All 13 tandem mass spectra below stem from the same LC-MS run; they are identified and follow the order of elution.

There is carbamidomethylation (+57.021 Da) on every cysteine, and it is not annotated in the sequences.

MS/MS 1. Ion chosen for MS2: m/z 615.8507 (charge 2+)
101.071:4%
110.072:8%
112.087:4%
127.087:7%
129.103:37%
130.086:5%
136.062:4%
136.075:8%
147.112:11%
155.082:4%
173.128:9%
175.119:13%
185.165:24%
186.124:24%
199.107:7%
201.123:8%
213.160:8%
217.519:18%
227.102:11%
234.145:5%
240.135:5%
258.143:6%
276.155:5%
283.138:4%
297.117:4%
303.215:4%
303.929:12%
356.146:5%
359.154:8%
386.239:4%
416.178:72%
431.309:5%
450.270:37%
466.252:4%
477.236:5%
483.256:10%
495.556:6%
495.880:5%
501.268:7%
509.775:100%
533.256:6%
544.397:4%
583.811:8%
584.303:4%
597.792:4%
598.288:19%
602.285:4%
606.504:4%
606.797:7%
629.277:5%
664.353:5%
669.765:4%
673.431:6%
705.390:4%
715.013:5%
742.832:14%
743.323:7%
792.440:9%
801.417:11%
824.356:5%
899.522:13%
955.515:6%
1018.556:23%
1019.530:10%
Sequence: LVPEKTSVTEK [95%]
Chemical formula: C54H95N13O19
Protein's organism: Mus musculus
Observed mass: 1229.687 Da
What each peak is: y1-H2O at 129.103 | y1-NH3 at 130.086 | y1 at 147.112 | a2 at 185.165 | b2 at 213.160 | y2-H2O at 258.143 | y2 at 276.155 | y9-NH3++ at 501.268 | y9++ at 509.775 | y6 at 664.353 | y7 at 792.440 | y9 at 1018.556

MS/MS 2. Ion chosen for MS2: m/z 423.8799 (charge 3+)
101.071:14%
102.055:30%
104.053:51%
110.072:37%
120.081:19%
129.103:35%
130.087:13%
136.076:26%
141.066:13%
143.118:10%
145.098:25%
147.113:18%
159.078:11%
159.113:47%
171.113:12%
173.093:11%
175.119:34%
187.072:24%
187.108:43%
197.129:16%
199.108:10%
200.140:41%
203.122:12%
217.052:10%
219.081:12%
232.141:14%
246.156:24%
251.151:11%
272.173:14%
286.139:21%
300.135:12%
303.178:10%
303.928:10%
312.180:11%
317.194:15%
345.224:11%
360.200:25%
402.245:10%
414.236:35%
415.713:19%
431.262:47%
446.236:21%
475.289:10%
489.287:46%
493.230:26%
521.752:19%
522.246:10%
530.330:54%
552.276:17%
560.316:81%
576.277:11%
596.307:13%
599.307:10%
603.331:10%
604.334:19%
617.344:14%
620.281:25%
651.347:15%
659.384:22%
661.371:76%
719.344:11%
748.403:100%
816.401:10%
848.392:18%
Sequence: NIPEAHQDAFK [90%]
Chemical formula: C56H84N16O18
Protein's organism: Mus musculus
Observed mass: 1268.618 Da
What each peak is: imm(Q) at 101.071 | imm(E) at 102.055 | imm(H) at 110.072 | imm(F) at 120.081 | y1-H2O at 129.103 | y1-NH3 at 130.087 | y1 at 147.113 | a2 at 200.140 | y9++ at 521.752 | y7 at 816.401

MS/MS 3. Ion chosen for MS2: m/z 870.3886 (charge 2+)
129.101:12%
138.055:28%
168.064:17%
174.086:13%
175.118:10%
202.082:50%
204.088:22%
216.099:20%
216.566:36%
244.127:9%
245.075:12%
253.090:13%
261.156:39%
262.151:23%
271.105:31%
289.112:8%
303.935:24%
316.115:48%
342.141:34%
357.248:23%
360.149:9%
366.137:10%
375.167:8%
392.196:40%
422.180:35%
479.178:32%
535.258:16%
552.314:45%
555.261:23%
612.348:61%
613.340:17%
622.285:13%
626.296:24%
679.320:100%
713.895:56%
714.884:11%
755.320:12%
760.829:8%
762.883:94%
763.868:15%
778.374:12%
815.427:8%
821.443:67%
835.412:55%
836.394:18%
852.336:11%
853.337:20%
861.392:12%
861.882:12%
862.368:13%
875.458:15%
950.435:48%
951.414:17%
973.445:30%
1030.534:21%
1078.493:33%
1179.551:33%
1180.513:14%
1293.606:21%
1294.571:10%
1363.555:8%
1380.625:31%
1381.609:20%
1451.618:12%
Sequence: NSSASNTQDGVGSLCSR [99%]
Chemical formula: C65H110N24O30S
Protein's organism: Mus musculus
Observed mass: 1738.763 Da
What each peak is: a2 at 174.086 | y1 at 175.118 | b2 at 202.082 | int(VGS) at 244.127 | y2 at 262.151 | b3-H2O at 271.105 | b3 at 289.112 | b4-H2O at 342.141 | b4 at 360.149 | y3 at 422.180 | y4 at 535.258 | y6 at 679.320 | y15-H2O++ at 760.829 | y7 at 778.374 | y8 at 835.412 | precursor-H2O++ at 861.392 | precursor-NH3++ at 861.882 | y9 at 950.435 | y10 at 1078.493 | y11 at 1179.551 | y12 at 1293.606 | y13 at 1380.625

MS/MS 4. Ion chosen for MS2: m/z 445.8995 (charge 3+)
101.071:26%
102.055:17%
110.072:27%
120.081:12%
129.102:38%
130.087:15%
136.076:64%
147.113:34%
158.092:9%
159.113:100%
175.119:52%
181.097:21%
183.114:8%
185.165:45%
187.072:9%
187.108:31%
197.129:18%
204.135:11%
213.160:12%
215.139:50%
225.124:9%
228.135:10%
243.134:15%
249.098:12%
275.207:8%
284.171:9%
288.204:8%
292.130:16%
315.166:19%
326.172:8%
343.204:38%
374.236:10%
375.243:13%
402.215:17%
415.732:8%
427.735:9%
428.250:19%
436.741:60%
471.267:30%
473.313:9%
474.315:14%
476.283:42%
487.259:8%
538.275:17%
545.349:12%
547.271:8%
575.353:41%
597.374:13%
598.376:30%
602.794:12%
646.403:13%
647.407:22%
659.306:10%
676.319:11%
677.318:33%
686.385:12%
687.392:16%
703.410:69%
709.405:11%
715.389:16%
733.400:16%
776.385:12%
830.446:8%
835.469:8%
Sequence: LEEEGEQFVKK [90%]
Chemical formula: C59H94N14O21
Protein's organism: Mus musculus
Observed mass: 1334.677 Da
What each peak is: imm(Q) at 101.071 | imm(E) at 102.055 | imm(F) at 120.081 | y1-H2O at 129.102 | y1-NH3 at 130.087 | y1 at 147.113 | a2 at 215.139 | b2-H2O at 225.124 | b2 at 243.134 | y2 at 275.207 | y9-H2O++ at 538.275 | y10-H2O++ at 602.794 | y7 at 835.469

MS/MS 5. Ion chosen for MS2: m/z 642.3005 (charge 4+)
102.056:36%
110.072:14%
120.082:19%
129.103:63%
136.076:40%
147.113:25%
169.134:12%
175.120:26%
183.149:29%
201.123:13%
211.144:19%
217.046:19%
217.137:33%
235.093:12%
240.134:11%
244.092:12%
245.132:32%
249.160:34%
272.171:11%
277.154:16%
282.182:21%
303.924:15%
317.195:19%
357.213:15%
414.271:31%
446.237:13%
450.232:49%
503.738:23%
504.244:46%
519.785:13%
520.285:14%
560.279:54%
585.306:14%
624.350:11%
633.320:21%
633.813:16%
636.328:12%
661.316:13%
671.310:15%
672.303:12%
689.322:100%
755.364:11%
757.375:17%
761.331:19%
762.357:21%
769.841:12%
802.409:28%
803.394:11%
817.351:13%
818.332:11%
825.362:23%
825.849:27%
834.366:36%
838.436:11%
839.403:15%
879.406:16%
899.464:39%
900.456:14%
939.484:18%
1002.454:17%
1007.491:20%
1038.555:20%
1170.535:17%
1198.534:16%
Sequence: QKDIFAM[Oxidation]DDKSENEPIENEAAR [90%]
Chemical formula: C106H168N30O42S
Protein's organism: Mus musculus
Observed mass: 2565.173 Da
What each peak is: imm(E) at 102.056 | imm(F) at 120.082 | y1 at 175.120 | b2-NH3 at 240.134 | y3 at 317.195 | int(KDI) at 357.213 | y4 at 446.237 | y8++ at 450.232 | y5 at 560.279 | y6-H2O at 671.310 | y6-NH3 at 672.303 | y6 at 689.322 | b13-NH3++ at 761.331 | b13++ at 769.841 | y7 at 802.409 | b14-H2O++ at 825.362 | b14-NH3++ at 825.849 | b14++ at 834.366 | y8 at 899.464

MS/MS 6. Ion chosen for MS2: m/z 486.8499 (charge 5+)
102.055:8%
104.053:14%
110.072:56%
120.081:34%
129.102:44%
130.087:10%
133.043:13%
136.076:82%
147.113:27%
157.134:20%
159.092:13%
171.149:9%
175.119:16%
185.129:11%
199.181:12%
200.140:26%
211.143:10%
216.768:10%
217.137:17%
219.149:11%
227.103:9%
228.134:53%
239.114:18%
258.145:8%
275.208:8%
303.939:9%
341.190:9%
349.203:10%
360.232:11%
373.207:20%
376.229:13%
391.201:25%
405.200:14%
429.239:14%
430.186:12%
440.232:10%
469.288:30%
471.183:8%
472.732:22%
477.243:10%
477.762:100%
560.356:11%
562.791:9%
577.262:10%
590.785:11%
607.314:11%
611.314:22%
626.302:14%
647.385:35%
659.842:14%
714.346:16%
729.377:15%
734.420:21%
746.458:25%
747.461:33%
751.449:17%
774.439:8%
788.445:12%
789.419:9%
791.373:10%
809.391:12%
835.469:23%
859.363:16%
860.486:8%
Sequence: IKYYAELCAPPGNSDPEHLKK [90%]
Chemical formula: C109H168N28O33S
Protein's organism: Mus musculus
Observed mass: 2429.213 Da
What each peak is: imm(E) at 102.055 | imm(H) at 110.072 | y1-H2O at 129.102 | y1-NH3 at 130.087 | imm(C(cam)) at 133.043 | imm(Y) at 136.076 | y1 at 147.113 | y2 at 275.208 | y6++ at 376.229 | y12+++ at 440.232 | int(PGNSD) at 471.183 | y10++ at 562.791 | y11++ at 611.314 | y12++ at 659.842 | y6-NH3 at 734.420 | y6 at 751.449

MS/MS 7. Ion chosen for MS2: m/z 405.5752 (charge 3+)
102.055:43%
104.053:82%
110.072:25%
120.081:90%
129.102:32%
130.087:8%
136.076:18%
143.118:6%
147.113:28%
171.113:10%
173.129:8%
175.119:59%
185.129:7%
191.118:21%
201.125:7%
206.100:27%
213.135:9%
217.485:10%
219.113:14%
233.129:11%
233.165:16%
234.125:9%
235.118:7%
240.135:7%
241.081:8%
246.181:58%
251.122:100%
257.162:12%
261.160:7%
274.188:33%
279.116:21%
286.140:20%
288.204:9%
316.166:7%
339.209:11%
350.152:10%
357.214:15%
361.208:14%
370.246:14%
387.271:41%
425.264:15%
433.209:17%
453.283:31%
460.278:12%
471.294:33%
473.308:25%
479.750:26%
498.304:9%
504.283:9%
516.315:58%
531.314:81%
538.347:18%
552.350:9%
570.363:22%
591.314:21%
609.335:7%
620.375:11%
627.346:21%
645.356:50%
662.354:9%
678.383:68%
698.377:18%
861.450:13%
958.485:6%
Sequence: KQITVEELVR [99%]
Chemical formula: C53H95N15O17
Protein's organism: Mus musculus
Observed mass: 1213.704 Da
What each peak is: imm(E) at 102.055 | b2-H2O++ at 120.081 | y1 at 175.119 | b2-NH3 at 240.135 | b2 at 257.162 | y2 at 274.188 | b3 at 370.246 | y3 at 387.271 | b4-H2O at 453.283 | b4 at 471.294 | y4-H2O at 498.304 | y4 at 516.315 | b5-H2O at 552.350 | b5 at 570.363 | y5-H2O at 627.346 | y5 at 645.356
Further peaks fit a co-eluting peptide: MFAVDVK/2 at m/z 405.21, with y1 at 147.113 | y2 at 246.181 | b2 at 279.116 | b3 at 350.152 | y3 at 361.208 | y4 at 460.278 | y5 at 531.314 | y6 at 678.383

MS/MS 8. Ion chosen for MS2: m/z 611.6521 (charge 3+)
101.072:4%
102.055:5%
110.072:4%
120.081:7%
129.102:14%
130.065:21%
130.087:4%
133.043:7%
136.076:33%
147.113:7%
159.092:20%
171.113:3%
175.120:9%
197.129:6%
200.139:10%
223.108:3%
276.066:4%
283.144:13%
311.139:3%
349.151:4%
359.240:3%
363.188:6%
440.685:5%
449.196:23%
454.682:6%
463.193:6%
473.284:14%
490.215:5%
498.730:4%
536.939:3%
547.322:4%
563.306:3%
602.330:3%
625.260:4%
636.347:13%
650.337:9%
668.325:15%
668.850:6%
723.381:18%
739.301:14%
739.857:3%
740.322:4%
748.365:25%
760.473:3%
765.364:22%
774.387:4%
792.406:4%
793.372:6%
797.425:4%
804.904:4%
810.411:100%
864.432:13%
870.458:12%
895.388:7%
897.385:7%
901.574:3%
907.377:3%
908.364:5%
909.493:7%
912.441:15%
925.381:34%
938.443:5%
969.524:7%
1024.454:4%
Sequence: AKVALEEEVVDSSISEK [90%]
Chemical formula: C78H133N19O31
Protein's organism: Mus musculus
Observed mass: 1831.934 Da
What each peak is: imm(E) at 102.055 | y1-H2O at 129.102 | y1-NH3 at 130.087 | y1 at 147.113 | b2 at 200.139 | y3 at 363.188 | y5 at 563.306 | y6 at 650.337 | y7 at 765.364 | y8 at 864.432 | b8 at 870.458 | b9 at 969.524

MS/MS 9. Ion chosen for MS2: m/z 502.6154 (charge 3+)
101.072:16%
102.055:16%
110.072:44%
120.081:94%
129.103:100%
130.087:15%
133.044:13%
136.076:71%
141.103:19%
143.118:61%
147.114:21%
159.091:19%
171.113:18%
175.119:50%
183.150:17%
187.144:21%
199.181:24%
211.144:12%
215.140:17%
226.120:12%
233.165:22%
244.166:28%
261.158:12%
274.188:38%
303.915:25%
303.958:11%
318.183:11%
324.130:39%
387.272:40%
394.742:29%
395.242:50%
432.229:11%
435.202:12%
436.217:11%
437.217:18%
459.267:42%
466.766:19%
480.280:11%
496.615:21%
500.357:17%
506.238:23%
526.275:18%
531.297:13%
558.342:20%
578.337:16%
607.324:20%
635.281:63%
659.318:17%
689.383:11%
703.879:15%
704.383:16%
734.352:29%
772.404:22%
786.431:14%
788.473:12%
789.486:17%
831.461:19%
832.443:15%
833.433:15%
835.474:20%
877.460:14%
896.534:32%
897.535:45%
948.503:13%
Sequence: QGTFIKDDTLLVR [99%]
Chemical formula: C67H112N18O21
Protein's organism: Mus musculus
Observed mass: 1504.824 Da
What each peak is: a1 at 101.072 | imm(F) at 120.081 | y1 at 175.119 | y2 at 274.188 | y3 at 387.272 | y8++ at 480.280 | precursor-H2O+++ at 496.615 | y4 at 500.357 | b7-H2O at 772.404 | y7 at 831.461

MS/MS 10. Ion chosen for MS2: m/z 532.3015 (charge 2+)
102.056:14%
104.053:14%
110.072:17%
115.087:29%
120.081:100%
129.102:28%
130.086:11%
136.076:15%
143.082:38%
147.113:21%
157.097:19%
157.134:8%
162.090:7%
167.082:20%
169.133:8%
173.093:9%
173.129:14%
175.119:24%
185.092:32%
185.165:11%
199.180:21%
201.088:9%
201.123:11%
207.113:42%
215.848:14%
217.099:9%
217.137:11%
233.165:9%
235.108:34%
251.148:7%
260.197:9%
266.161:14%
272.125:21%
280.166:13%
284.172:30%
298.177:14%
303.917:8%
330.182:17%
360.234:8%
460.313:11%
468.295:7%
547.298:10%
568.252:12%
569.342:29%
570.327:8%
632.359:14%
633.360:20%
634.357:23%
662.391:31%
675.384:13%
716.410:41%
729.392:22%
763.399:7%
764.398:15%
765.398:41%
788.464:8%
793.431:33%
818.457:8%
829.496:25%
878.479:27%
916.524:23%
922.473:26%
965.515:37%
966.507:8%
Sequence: FSLFTAIHK [99%]
Chemical formula: C52H78N12O12
Protein's organism: Mus musculus
Observed mass: 1062.588 Da
What each peak is: imm(H) at 110.072 | imm(F) at 120.081 | y1-H2O at 129.102 | y1-NH3 at 130.086 | y1 at 147.113 | a2 at 207.113 | b2-H2O at 217.099 | b2 at 235.108 | y2-H2O at 266.161 | y2 at 284.172 | b3-H2O at 330.182 | y4 at 468.295 | y5 at 569.342 | y6 at 716.410 | y7 at 829.496 | y8 at 916.524
Further peaks fit a co-eluting peptide: AAEMMASLLK/2 at m/z 532.78, with b2 at 143.082 | y2 at 260.197 | b3 at 272.125 | y4 at 460.313 | y6 at 662.391 | y7 at 793.431 | y8 at 922.473

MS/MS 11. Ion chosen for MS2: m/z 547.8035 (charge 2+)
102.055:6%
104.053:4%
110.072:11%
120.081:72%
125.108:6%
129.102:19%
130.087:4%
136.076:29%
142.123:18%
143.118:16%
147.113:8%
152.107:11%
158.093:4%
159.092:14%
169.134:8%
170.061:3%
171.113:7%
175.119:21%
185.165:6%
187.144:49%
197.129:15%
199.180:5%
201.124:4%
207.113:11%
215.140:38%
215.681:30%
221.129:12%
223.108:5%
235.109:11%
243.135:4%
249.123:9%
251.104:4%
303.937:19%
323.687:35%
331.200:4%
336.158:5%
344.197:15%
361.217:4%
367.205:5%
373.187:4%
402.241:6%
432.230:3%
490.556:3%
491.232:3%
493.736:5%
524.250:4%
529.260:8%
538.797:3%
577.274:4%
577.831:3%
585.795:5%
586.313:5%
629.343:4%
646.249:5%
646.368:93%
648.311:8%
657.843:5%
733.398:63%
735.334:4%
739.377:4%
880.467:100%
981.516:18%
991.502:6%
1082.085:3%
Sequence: LTFSPFQVR [99%]
Chemical formula: C52H79N13O13
Protein's organism: Mus musculus
Observed mass: 1093.592 Da
What each peak is: imm(F) at 120.081 | y1-NH3 at 158.093 | y1 at 175.119 | a2 at 187.144 | b2-H2O at 197.129 | int(FS-CO) at 207.113 | b2 at 215.140 | int(TF-CO) at 221.129 | int(FS) at 235.109 | int(TF) at 249.123 | y5++ at 323.687 | int(TFS) at 336.158 | b3-H2O at 344.197 | y6++ at 367.205 | int(PFQ) at 373.187 | precursor-H2O++ at 538.797 | y5-NH3 at 629.343 | y5 at 646.368 | y6 at 733.398 | y7 at 880.467 | y8 at 981.516

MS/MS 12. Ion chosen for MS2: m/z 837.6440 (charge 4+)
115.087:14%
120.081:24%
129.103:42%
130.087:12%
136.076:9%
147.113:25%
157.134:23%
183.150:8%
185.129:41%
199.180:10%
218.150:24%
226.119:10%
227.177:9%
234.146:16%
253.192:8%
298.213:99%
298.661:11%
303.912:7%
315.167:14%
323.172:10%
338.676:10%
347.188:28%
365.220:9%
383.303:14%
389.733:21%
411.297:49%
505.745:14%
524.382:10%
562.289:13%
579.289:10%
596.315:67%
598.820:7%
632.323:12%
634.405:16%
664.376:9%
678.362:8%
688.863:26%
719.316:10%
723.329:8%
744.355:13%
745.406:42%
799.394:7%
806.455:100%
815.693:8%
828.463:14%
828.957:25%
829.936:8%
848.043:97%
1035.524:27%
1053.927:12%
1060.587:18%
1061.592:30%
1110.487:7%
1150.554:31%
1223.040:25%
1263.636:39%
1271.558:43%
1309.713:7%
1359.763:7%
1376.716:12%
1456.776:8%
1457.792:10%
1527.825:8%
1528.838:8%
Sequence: KPAQGNPLPPQIFNGDRYCGDYDSFFESK [90%]
Chemical formula: C150H215N39O47S
Protein's organism: Mus musculus
Observed mass: 3346.547 Da
What each peak is: imm(F) at 120.081 | y1-H2O at 129.103 | y1-NH3 at 130.087 | imm(Y) at 136.076 | y1 at 147.113 | y2 at 234.146 | b6++ at 298.661 | int(PPQ) at 323.172 | b7-NH3++ at 338.676 | b7++ at 347.188 | b6-NH3 at 579.289 | b6 at 596.315 | y6 at 744.355 | b8 at 806.455 | y20+++ at 815.693 | y21+++ at 848.043 | y17++ at 1053.927 | y18++ at 1110.487 | y20++ at 1223.040 | y21++ at 1271.558
Further peaks fit a co-eluting peptide: AILILDNDGDRLFAK/2 at m/z 837.47, with b2 at 185.129 | y2 at 218.150 | b3 at 298.213 | y3 at 365.220 | b4 at 411.297 | b5 at 524.382 | y5 at 634.405 | y9 at 1035.524 | y10 at 1150.554 | y11 at 1263.636 | b12 at 1309.713 | y12 at 1376.716 | b13 at 1456.776 | b14 at 1527.825

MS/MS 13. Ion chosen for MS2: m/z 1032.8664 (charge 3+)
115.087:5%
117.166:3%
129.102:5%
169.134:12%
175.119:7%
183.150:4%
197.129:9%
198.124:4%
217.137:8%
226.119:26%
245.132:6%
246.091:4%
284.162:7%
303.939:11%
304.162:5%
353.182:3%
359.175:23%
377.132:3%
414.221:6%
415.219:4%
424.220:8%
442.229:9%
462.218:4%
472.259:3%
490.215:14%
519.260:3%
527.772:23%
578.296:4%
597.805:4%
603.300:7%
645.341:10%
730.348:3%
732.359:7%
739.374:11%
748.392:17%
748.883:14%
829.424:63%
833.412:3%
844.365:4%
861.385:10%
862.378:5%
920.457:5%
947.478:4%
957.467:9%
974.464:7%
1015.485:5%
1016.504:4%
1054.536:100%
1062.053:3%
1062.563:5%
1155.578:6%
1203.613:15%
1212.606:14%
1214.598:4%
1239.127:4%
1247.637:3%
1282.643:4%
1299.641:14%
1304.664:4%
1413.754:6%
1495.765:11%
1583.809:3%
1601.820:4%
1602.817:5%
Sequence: IMNMIEEIKTPISTPVSGTPQPSPMIER [99%]
Chemical formula: C134H226N34O43S3
Protein's organism: Mus musculus
Observed mass: 3095.577 Da
What each peak is: int(PV-CO) at 169.134 | y1 at 175.119 | int(PV) at 197.129 | int(PQ-CO) at 198.124 | a2 at 217.137 | int(PQ) at 226.119 | b2 at 245.132 | int(MN) at 246.091 | int(PVS) at 284.162 | y2 at 304.162 | b3 at 359.175 | int(MNM) at 377.132 | y7++ at 415.219 | int(TPQP) at 424.220 | int(PVSGT) at 442.229 | a4 at 462.218 | b4 at 490.215 | y9-NH3++ at 519.260 | y9++ at 527.772 | y10++ at 578.296 | y11-H2O++ at 597.805 | b5 at 603.300 | y5 at 645.341 | y14-H2O++ at 739.374 | y14++ at 748.392 | y7 at 829.424 | y16-H2O++ at 833.412 | b7-NH3 at 844.365 | b7 at 861.385 | b8 at 974.464 | y9 at 1054.536 | y20++ at 1062.053 | y20++ M+1 at 1062.563 | y10 at 1155.578 | b10 at 1203.613 | y11 at 1212.606 | y23-NH3++ at 1239.127 | y23++ at 1247.637 | b11-H2O at 1282.643 | y12 at 1299.641 | b12 at 1413.754 | y14 at 1495.765 | b14-H2O at 1583.809 | b14 at 1601.820 | b14 M+1 at 1602.817

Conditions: Sample source (organism): Mus musculus. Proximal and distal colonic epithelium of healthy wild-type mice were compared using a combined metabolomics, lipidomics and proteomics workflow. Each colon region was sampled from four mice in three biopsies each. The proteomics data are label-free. Conditions of this sample: genotype: wild type; health: healthy. enzyme=trypsin. Spectra were recorded on Q Exactive HF-X using HCD fragmentation.